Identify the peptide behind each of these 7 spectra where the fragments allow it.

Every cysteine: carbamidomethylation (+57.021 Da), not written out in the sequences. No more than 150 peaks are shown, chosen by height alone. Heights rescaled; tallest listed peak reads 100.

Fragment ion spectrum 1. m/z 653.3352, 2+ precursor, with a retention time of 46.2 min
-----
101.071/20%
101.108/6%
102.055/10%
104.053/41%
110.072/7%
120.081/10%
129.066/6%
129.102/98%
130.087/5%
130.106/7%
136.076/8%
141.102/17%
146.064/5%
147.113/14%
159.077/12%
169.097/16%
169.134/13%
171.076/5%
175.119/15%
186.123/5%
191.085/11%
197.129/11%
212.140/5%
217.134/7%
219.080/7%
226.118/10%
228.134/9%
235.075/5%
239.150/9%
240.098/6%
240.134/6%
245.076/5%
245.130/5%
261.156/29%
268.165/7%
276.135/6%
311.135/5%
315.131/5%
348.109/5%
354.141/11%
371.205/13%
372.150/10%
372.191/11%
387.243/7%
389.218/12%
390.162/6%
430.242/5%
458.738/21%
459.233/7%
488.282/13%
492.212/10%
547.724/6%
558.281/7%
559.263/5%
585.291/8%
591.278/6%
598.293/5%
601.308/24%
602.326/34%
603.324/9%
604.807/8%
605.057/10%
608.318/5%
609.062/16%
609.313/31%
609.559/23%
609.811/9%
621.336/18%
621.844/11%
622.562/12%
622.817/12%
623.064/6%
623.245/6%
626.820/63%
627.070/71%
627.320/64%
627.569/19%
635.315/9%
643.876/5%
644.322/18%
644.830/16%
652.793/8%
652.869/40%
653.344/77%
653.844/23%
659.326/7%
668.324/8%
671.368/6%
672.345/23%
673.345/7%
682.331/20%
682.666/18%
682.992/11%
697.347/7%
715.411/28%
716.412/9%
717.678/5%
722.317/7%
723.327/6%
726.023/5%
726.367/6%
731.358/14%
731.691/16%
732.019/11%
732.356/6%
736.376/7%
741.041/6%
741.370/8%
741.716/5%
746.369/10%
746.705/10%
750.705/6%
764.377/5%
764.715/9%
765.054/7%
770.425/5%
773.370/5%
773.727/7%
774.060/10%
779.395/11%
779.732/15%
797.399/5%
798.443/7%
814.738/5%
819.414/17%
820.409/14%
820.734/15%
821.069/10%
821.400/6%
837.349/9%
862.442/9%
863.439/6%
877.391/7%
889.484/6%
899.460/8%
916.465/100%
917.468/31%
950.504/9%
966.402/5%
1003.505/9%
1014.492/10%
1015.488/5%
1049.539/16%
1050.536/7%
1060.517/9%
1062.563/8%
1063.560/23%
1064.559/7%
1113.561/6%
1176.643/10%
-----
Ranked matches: {"KYDEVLHM[+15.9949]VR": "fairly high"}
Mass error: +0.9 ppm
Share of listed intensity explained: 11%
Bonds covered: 6 of 9
Ions assigned: 101.108 is a1, 102.055 is imm(E), 104.053 is imm(M), 110.072 is imm(H), 136.076 is imm(Y), 175.119 is y1, 390.162 is b3-NH3, 558.281 is y4, 621.336 is parent-CH4SO++, 635.315 is b5, 644.322 is parent-H2O++, 671.368 is y5, 731.358 is b6-NH3, 732.356 is b6-NH3 isotope, 770.425 is y6, 899.460 is y7, 950.504 is y8-CH4SO, 1014.492 is y8, 1015.488 is y8 isotope, 1113.561 is b9-H2O

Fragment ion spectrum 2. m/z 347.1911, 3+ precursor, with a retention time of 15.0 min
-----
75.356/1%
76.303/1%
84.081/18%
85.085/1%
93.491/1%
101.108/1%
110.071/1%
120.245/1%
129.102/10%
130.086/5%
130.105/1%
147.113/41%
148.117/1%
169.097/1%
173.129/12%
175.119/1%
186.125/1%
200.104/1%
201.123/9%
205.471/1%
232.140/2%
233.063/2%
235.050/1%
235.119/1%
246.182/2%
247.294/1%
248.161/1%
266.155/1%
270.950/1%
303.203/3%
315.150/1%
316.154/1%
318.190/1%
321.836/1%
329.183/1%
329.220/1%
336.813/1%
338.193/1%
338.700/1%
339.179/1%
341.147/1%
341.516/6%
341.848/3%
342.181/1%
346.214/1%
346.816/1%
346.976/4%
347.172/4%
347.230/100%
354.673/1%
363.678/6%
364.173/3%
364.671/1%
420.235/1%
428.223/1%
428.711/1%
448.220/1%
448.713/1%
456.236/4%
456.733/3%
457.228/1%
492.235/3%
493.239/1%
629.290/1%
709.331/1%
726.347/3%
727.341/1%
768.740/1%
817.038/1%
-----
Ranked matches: unidentified

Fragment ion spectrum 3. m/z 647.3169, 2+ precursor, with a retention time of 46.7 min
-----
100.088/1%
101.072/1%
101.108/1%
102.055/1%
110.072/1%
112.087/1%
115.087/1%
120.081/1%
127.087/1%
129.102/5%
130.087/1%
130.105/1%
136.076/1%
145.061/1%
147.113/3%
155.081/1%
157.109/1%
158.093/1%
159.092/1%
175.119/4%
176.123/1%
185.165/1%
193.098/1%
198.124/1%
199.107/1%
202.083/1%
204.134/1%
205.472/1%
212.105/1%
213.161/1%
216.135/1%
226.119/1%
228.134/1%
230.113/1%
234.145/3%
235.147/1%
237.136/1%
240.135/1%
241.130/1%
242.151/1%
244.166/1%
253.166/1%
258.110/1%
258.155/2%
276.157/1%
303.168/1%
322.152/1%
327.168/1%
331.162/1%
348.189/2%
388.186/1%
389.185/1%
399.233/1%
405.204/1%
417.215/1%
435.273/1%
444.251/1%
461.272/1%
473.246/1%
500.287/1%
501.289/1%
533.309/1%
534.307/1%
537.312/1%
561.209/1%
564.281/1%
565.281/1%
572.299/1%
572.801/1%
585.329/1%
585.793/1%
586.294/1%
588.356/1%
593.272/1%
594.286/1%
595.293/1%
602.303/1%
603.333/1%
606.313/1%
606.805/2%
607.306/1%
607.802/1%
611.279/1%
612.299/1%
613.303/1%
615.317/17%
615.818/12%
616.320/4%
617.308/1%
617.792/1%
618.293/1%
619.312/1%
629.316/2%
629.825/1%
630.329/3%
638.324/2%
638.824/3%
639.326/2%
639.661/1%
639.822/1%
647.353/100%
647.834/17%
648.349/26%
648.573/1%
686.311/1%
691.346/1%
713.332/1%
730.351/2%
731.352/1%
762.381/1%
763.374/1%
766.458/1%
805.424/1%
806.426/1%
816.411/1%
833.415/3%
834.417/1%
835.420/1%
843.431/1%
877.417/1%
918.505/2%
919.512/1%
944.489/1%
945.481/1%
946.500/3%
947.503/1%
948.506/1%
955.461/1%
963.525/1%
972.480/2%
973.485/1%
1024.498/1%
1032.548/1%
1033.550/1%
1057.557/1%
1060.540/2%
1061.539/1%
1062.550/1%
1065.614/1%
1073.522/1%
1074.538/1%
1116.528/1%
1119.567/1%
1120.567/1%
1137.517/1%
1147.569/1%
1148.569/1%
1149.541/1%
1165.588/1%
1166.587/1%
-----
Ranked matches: {"RPYPTDLEM[+15.9949]R": "high"}
Mass error: +0.7 ppm
Share of listed intensity explained: 15%
Bonds covered: 7 of 9
Ions assigned: 102.055 is imm(E), 112.087 is imm(R-NH3), 136.076 is imm(Y), 157.109 is y1-H2O, 158.093 is y1-NH3, 175.119 is y1, 176.123 is y1 isotope, 237.136 is b2-NH3, 258.155 is y2-CH4SO, 322.152 is y2, 564.281 is y4, 565.281 is y4 isotope, 615.317 is b5, 616.320 is b5 isotope, 638.324 is parent-H2O++, 713.332 is b6-NH3, 730.351 is b6, 731.352 is b6 isotope, 843.431 is b7, 877.417 is y7, 955.461 is b8-NH3, 972.480 is b8, 973.485 is b8 isotope, 1073.522 is y9-CH4SO, 1137.517 is y9

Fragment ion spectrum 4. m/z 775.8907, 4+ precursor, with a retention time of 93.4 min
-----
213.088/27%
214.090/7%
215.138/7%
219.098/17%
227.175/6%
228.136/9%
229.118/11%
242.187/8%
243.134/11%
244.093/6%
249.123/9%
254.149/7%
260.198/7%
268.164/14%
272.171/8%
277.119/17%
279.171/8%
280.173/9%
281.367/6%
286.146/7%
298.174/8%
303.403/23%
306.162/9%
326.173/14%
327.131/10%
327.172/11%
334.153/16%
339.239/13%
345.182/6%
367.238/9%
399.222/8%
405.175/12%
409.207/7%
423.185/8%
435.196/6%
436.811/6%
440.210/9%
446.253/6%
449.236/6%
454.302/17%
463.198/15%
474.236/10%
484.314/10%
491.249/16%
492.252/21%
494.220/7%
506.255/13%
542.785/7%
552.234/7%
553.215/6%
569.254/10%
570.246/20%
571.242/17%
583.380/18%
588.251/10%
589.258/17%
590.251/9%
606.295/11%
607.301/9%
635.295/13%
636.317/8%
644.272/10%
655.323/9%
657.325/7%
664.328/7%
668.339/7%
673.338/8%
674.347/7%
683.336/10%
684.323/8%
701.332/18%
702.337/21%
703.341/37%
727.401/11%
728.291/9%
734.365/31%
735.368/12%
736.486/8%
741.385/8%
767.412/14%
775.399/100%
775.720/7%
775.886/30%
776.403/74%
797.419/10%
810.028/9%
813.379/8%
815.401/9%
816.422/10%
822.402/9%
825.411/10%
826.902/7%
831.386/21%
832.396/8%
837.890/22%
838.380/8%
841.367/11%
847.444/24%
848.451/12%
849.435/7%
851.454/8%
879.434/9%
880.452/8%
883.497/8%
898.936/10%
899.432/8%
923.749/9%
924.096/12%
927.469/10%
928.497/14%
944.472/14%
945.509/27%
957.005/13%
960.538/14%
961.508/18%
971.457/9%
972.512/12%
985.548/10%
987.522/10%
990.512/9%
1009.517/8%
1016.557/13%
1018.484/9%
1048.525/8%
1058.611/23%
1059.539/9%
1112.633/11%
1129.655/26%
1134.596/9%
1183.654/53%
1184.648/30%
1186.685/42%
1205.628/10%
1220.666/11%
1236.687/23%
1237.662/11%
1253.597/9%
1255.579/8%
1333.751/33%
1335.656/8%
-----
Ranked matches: {"NSNFPSNMHLLQGDLQVASSLLVEGSTGGK": "fairly high"}
Mass error: +1.3 ppm
Share of listed intensity explained: 13%
Bonds covered: 11 of 29
Ions assigned: 345.182 is y4-NH3, 435.196 is a4, 449.236 is y5, 463.198 is b4, 506.255 is y6, 635.295 is y7, 734.365 is y8, 735.368 is y8 isotope, 775.886 is parent++++, 847.444 is y9, 848.451 is y9 isotope, 898.936 is b16++, 899.432 is b16++ isotope, 960.538 is y10, 1018.484 is b19-H2O++, 1134.596 is y12, 1205.628 is y13, 1255.579 is b11

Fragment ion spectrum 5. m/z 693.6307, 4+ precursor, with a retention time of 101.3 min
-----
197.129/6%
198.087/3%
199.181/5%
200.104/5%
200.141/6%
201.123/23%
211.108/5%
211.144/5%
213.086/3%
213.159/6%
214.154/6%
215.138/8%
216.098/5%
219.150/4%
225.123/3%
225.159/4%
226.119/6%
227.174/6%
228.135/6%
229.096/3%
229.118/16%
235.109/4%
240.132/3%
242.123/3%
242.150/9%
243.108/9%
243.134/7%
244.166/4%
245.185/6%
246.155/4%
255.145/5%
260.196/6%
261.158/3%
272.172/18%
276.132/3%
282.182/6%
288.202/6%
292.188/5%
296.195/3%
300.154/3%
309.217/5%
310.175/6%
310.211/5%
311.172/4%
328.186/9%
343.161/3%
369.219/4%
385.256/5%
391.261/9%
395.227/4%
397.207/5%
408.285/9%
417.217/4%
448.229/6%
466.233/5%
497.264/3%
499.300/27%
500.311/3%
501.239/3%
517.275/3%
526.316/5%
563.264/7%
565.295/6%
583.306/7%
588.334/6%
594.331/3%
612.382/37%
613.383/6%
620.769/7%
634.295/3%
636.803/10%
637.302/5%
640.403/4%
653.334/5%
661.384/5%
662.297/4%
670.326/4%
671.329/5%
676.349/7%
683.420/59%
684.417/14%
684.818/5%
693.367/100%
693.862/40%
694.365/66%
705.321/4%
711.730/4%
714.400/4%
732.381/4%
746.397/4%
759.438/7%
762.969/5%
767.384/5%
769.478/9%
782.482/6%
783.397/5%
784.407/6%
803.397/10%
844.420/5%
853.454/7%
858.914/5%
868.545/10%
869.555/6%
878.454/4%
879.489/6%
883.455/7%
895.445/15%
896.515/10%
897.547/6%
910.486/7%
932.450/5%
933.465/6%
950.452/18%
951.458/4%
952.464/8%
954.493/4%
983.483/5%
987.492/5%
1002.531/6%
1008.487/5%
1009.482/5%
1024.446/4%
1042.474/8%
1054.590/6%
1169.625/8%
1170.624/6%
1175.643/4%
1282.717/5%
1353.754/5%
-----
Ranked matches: {"EVVSSVLSLVNQYALDGTNVAINIPR": "high"}
Mass error: +2.6 ppm
Share of listed intensity explained: 29%
Bonds covered: 14 of 25
Ions assigned: 201.123 is a2, 211.108 is b2-H2O, 229.118 is b2, 255.145 is y2-NH3, 272.172 is y2, 300.154 is ALD internal, 310.175 is b3-H2O, 328.186 is b3, 385.256 is y3, 397.207 is b4-H2O, 499.300 is y4, 583.306 is b6-H2O, 612.382 is y5, 613.383 is y5 isotope, 683.420 is y6, 684.417 is y6 isotope, 714.400 is b7, 782.482 is y7, 879.489 is y8-NH3, 896.515 is y8, 1054.590 is y10, 1169.625 is y11, 1170.624 is y11 isotope, 1282.717 is y12, 1353.754 is y13

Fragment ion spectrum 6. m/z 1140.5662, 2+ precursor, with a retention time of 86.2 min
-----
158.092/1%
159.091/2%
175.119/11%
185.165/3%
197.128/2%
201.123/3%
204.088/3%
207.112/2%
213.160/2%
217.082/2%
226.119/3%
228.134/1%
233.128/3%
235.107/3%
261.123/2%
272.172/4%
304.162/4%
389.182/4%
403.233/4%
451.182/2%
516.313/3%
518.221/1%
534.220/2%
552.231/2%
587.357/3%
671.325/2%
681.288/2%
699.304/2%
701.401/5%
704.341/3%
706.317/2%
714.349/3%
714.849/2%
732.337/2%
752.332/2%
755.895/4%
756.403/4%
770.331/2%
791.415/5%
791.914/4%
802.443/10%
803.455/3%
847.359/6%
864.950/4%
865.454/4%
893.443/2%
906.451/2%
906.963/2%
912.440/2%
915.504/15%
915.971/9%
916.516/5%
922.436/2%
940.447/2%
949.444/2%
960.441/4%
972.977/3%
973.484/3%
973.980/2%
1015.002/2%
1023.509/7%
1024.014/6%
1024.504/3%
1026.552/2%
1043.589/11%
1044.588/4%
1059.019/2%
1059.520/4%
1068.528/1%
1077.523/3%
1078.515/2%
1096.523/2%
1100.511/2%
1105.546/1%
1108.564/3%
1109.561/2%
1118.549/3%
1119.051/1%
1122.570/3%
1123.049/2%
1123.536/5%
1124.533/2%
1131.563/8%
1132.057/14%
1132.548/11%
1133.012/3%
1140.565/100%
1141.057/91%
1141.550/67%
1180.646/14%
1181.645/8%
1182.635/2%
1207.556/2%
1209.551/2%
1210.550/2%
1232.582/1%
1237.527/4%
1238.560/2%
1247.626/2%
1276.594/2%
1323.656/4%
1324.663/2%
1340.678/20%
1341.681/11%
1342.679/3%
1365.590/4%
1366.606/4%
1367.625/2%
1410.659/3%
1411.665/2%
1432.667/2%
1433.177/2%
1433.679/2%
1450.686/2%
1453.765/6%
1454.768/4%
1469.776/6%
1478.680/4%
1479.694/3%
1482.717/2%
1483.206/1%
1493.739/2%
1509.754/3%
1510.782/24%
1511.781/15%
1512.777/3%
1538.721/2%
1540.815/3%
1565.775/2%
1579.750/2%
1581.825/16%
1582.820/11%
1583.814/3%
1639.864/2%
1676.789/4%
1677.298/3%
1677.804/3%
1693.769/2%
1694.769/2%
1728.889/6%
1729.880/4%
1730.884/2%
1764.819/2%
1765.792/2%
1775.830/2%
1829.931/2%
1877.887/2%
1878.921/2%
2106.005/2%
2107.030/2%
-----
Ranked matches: {"YATDTFAGLCHQLTNALVER": "high"}
Mass error: +7.6 ppm
Share of listed intensity explained: 74%
Bonds covered: 19 of 19
Ions assigned: 158.092 is y1-NH3, 175.119 is y1, 185.165 is LV-CO internal, 207.112 is a2, 213.160 is LV internal, 217.082 is TD internal, 235.107 is b2, 304.162 is y2, 403.233 is y3, 451.182 is b4, 516.313 is y4, 534.220 is b5-H2O, 552.231 is b5, 587.357 is y5, 681.288 is b6-H2O, 699.304 is b6, 701.401 is y6, 752.332 is b7-H2O, 755.895 is y13++, 756.403 is y13++ isotope, 770.331 is b7, 791.415 is y14++, 791.914 is y14++ isotope, 802.443 is y7, 864.950 is y15++, 865.454 is y15++ isotope, 906.963 is y16-NH3++, 922.436 is b9-H2O, 940.447 is b9, 972.977 is y17++, 973.484 is y17++ isotope, 973.980 is y17++ 2nd isotope, 1023.509 is y18++, 1024.014 is y18++ isotope, 1026.552 is y9-NH3, 1043.589 is y9, 1044.588 is y9 isotope, 1059.019 is y19++, 1059.520 is y19++ isotope, 1131.563 is parent-H2O++, 1132.057 is parent-NH3++, 1140.565 is parent++, 1141.057 is parent++ isotope, 1141.550 is parent++ 2nd isotope, 1180.646 is y10, 1181.645 is y10 isotope, 1237.527 is b11, 1323.656 is y11-NH3, 1324.663 is y11-NH3 isotope, 1340.678 is y11, 1341.681 is y11 isotope, 1342.679 is y11 2nd isotope, 1365.590 is b12, 1450.686 is a13, 1453.765 is y12, 1454.768 is y12 isotope, 1478.680 is b13, 1479.694 is b13 isotope, 1493.739 is y13-NH3, 1510.782 is y13, 1511.781 is y13 isotope, 1512.777 is y13 2nd isotope, 1581.825 is y14, 1582.820 is y14 isotope, 1583.814 is y14 2nd isotope, 1693.769 is b15, 1694.769 is b15 isotope, 1728.889 is y15, 1729.880 is y15 isotope, 1730.884 is y15 2nd isotope, 1764.819 is b16, 1829.931 is y16, 1877.887 is b17, 2106.005 is b19

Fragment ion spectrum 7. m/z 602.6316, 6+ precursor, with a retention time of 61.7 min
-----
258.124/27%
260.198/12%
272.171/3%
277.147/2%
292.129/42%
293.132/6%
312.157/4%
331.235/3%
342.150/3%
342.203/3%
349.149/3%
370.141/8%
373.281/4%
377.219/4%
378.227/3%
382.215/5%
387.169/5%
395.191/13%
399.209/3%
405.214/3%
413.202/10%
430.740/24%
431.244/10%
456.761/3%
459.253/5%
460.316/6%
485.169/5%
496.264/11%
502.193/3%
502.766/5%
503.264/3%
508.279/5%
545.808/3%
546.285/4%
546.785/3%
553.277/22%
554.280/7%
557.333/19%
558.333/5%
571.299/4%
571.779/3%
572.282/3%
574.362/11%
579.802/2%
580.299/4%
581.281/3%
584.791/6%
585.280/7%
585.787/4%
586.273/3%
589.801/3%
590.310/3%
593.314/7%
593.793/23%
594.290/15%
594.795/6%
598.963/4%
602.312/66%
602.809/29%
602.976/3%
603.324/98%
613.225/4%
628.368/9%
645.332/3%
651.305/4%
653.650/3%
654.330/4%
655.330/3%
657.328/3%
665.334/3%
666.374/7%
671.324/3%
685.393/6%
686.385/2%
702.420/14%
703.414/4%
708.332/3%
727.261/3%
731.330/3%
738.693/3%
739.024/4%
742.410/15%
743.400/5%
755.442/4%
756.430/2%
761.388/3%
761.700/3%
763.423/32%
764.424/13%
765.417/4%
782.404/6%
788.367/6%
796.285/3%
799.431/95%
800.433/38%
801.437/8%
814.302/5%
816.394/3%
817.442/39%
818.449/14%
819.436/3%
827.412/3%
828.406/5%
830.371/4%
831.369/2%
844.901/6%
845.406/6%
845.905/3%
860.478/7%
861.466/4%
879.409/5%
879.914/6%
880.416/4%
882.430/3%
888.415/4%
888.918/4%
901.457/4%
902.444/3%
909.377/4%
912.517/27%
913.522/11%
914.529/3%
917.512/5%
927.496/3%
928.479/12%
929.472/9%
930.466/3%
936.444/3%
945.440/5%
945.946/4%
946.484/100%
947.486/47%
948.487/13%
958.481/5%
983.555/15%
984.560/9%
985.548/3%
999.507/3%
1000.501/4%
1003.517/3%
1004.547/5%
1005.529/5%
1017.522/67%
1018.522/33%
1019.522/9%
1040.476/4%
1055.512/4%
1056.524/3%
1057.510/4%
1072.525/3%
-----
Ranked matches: {"ESLTLPSHSLEHLGPPHGGGGGGGSNSSSGPPLGPSHR": "fairly high"}
Mass error: +4.2 ppm
Share of listed intensity explained: 13%
Bonds covered: 11 of 37
Ions assigned: 277.147 is y5++, 312.157 is b3-H2O, 382.215 is y7++, 399.209 is y3, 413.202 is b4-H2O, 430.740 is y8++, 431.244 is y8++ isotope, 459.253 is y9++, 496.264 is y4, 502.766 is y10++, 503.264 is y10++ isotope, 546.285 is y11++, 546.785 is y11++ isotope, 553.277 is y5, 554.280 is y5 isotope, 581.281 is y12-NH3++, 589.801 is y12++, 657.328 is b12-H2O++, 666.374 is y6, 763.423 is y7, 764.424 is y7 isotope, 860.478 is y8, 917.512 is y9, 1004.547 is y10, 1055.512 is y24++

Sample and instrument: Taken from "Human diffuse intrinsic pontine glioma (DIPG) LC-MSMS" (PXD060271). This sample is of Homo sapiens origin. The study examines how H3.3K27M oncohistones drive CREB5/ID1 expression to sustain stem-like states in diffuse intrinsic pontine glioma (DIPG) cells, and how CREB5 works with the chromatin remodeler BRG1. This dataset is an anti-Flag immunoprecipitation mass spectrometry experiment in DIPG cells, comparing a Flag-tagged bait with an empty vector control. Experimental condition: material: cells; extract: anti-Flag immunoprecipitation. Enzyme: trypsin. Fragmentation was carried out by HCD, with Q Exactive HF as the instrument.